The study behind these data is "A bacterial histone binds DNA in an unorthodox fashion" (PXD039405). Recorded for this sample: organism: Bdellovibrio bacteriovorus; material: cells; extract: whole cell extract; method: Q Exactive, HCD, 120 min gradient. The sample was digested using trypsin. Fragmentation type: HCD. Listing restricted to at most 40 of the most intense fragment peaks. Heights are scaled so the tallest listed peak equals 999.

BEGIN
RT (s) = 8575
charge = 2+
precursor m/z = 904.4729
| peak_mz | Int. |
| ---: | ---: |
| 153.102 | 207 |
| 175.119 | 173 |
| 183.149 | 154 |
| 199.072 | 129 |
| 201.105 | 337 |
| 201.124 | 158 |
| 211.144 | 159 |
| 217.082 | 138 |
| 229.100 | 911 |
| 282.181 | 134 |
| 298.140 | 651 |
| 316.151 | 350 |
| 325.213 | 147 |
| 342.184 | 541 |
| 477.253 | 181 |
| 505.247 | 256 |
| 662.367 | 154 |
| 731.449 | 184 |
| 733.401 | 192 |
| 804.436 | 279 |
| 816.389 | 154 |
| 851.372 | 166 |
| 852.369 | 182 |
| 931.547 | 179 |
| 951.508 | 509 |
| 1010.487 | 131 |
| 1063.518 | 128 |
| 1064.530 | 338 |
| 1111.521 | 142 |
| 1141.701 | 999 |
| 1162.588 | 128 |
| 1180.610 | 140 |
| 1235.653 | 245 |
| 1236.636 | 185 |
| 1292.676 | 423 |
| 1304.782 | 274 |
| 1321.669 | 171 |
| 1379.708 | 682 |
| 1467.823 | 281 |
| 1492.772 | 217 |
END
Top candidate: DTVLSGGNIFAALMTAAR
Conf.: very strong, 99%
Other candidates: -
Modified residues: none | Chemical formula: C78H130N22O25S | Calculated mass: 1806.9298 Da | Backbone bonds with an ion: 10 of 17 | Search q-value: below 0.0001 | Protein match: Fused isobutyryl-CoA mutase (icmF, Q6MLZ8) | Residues: 1040-1057 | Protein's organism: Bdellovibrio bacteriovorus | Measured neutral mass: 1806.931 Da | Order not fixed by the main ion series: D1-T2, G7-I9, L13-A17
Peak labels: 175.119 y(1), 199.072 b(2)-H2O, 217.082 b(2), 298.140 b(3)-H2O, 316.151 b(3), 662.367 y(6), 733.401 y(7), 804.436 y(8), 951.508 y(9), 1235.653 y(12), 1292.676 y(13), 1379.708 y(14)